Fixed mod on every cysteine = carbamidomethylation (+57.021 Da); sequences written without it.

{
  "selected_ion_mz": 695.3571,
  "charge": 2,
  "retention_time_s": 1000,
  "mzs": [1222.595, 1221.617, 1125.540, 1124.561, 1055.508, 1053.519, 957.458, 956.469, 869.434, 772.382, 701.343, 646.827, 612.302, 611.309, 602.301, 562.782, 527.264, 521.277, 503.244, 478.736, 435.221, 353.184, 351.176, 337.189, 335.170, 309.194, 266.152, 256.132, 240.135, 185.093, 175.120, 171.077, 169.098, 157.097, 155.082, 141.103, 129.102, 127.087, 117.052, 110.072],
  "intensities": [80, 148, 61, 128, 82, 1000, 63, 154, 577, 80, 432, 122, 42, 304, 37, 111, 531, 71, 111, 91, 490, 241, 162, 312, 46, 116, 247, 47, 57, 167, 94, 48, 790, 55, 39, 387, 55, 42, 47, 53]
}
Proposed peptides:
* PAPAPSPAPTPACR	near certain
Modifications: only the fixed ones; Monoisotopic mass: 1388.6871 Da; Error: +9.0 ppm; Matched intensity: 89%; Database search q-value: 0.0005; Organism: Homo sapiens; Measured neutral mass: 1388.700 Da
Peak annotations: y1 175.120, y4 503.244, y6 701.343, y7 772.382, y8 869.434, y8^2 435.221, y9 956.469, y9^2 478.736, y10 1053.519, y10^2 527.264, y11 1124.561, y11^2 562.782, y12 1221.617, y12^2 611.309, y13^2 646.827, b2 169.098, b3 266.152, b4 337.189, b6 521.277, y12-H2O^2 602.301, a2 141.103, a4 309.194, internal PS-CO 157.097, internal PS 185.093, internal APA 240.135, internal APS 256.132, internal PAPS 353.184

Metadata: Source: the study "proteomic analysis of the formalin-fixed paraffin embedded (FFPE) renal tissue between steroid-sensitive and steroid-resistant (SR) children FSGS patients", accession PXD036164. Source species: Homo sapiens. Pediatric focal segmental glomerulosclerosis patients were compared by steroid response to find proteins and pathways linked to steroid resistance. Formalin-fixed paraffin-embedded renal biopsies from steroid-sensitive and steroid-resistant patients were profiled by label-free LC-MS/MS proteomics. Experimental condition: material: kidney biopsy, formalin-fixed paraffin-embedded; clinical group: focal segmental glomerulosclerosis (children). Protease: trypsin. These are HCD spectra acquired on Q Exactive HF.